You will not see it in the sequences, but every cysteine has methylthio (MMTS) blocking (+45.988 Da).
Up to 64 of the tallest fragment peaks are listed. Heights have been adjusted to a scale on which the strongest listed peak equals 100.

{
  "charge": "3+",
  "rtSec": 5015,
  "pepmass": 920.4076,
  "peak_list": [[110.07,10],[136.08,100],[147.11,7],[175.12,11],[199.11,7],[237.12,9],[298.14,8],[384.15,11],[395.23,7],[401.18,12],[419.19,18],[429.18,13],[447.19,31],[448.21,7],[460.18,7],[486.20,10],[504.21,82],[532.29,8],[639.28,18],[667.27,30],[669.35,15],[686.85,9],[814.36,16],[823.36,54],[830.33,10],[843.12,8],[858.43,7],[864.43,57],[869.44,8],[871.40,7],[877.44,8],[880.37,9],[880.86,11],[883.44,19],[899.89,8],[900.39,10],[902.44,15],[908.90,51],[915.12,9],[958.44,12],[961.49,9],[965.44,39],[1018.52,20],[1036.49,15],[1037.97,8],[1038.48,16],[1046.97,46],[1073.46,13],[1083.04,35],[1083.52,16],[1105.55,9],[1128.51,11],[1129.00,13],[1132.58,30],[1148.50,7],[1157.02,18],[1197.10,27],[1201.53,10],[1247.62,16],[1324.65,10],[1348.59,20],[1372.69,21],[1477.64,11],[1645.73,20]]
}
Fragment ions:
mz,ion
147.11,y1+ +K
395.23,y3+ +TF
532.29,y4+ +H
669.35,y5+ +H
871.40,y7+ +SD
958.44,y8+ +S
1073.46,y9+ +D
1201.53,y10+ +Q
1348.59,y11+ +F
1477.64,y12+ +E
1645.73,y14+ +PA
823.36,y14++
908.90,y16++ +GN
965.44,y17++ +L
1046.97,y18++ +Y
1128.51,y19++ +Y
1157.02,y20++ +G
447.19,b4+
504.21,b5+ +G
667.27,b6+ +Y
830.33,b7+ +Y
814.36,y14-H2O++
899.89,y16-H2O++
900.39,y16-NH3++
1037.97,y18-H2O++
1148.50,y20-NH3++
429.18,b4-H2O+
486.20,b5-H2O+
419.19,a4+
639.28,a6+
298.14,int. PAE
384.15,int. YGY
110.07,Imm-H
136.08,Imm-Y
1038.48,y18-H2O++ M+1
Likeliest peptide: [-17.0265]-QATYGYYLGNPAEFQDSSDHHTFK
Probability correct: 0.99
Mods: cyclisation to pyroglutamate on the N-terminus
Calculated mass: 2758.1936 Da
Bond coverage: 16 of 23
Protein's organism: Rattus norvegicus
Order taken from the database: Q1-Y4, G9-N10, P11-A12, S18-D19, T22-F23

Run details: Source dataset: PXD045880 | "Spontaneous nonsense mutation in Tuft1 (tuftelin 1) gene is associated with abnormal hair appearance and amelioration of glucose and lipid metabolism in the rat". Organism of origin: Rattus norvegicus. Sample conditions: strain: BXH6 recombinant inbred; material: liver; genotype: Tuft1 nonsense mutant. The protein sample was treated with trypsin for digestion. Precursors were fragmented using HCD; instrument: Orbitrap Exploris 480.